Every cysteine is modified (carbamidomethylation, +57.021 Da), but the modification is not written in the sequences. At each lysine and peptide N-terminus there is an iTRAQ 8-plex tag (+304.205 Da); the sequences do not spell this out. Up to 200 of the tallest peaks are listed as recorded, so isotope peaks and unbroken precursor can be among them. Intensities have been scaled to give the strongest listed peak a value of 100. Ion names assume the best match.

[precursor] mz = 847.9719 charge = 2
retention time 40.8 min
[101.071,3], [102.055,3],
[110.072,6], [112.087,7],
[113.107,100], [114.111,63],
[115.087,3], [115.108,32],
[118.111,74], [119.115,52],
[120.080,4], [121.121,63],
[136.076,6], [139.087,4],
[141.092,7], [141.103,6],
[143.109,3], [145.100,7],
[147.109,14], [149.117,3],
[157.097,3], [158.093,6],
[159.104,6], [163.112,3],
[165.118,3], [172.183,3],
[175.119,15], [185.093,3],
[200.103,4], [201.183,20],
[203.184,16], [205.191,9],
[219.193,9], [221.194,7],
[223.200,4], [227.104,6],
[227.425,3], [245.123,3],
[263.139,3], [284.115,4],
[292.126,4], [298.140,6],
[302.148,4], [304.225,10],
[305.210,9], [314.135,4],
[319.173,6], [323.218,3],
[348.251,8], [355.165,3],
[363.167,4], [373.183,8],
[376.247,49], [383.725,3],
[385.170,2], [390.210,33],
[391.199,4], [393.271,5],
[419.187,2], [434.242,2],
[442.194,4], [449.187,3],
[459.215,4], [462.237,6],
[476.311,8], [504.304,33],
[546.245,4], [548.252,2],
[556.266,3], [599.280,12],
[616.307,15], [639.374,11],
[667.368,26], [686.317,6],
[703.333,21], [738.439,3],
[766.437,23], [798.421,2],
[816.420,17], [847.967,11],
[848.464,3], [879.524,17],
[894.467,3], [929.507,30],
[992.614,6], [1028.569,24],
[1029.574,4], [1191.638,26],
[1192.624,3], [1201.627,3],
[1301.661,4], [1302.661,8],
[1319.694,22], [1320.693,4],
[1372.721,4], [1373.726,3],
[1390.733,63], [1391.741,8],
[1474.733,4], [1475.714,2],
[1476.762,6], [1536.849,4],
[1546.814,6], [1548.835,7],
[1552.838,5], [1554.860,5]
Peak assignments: 175.119: y1, 319.173: y3, 390.210: y4, 616.307: y6, 703.333: y7, 816.420: y8, 929.507: y9, 1028.569: y10, 1191.638: y11, 1319.694: y12, 376.247: b1, 504.304: b2, 667.368: b3, 766.437: b4, 879.524: b5, 992.614: b6, 158.093: y1-NH3, 245.123: y2-NH3, 302.148: y3-NH3, 373.183: y4-NH3, 599.280: y6-NH3, 686.317: y7-NH3, 798.421: y8-H2O, 1301.661: y12-H2O, 1302.661: y12-NH3, 348.251: a1, 476.311: a2, 639.374: a3, 847.967: parent^2, 157.097: internal SP-CO, 185.093: internal SP, 227.104: internal PE, 263.139: internal YV, 298.140: internal PEA, 314.135: internal SPE, 385.170: internal SPEA, 391.199: internal QYV, 442.194: internal PEAGS, 101.071: Imm-Q, 102.055: Imm-E, 112.087: Imm-R-NH3, 136.076: Imm-Y, 305.210: whole tag, 113.107: reporter ion, 114.111: reporter ion, 115.108: reporter ion, 118.111: reporter ion, 119.115: reporter ion, 121.121: reporter ion, 848.464: parent^2 isotope, 1029.574: y10 isotope, 1320.693: y12 isotope
Peptide: AQYVLISPEAGSR (confidence 99%)
Elemental formula: C68[13C]7H123N20[15N]O23 | Monoisotopic mass: 1693.9306 Da | Mass error: -0.8 ppm | Share of listed intensity explained: 73% | Bonds covered: 10 of 12 | Protein: Phosphatidylinositol-glycan-specific phospholipase D (GPLD1, A0A452DUP9) | Protein positions: 795-807 | Taxon: Capra hircus | Observed mass: 1693.929 Da

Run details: The biological material was derived from Capra hircus. Conditions of this sample: strain: Anhui white goat; material: ovary; itraq mix: prepubertal and pubertal ovaries. Protease used: trypsin. The peptides were measured on Q Exactive HF.